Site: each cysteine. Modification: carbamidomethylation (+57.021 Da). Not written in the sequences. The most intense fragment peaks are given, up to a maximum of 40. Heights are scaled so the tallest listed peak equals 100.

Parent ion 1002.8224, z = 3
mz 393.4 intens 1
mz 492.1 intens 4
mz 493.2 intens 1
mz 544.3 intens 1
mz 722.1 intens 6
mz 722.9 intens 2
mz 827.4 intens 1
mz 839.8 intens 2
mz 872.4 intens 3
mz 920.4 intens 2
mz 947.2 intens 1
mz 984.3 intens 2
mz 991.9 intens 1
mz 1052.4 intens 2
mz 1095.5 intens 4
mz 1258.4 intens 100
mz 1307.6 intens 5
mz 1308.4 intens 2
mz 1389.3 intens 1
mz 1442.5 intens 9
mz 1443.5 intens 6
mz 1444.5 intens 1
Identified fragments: no assignments
Putative IDs: not identified
Observed mass: 3005.445 Da

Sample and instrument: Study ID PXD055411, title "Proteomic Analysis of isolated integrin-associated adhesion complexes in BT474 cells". The sample under study is from Homo sapiens. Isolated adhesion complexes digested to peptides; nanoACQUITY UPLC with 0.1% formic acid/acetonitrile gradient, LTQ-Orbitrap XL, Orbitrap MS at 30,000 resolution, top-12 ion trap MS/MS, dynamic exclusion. Expect fragment mass errors of up to 0.5 m/z.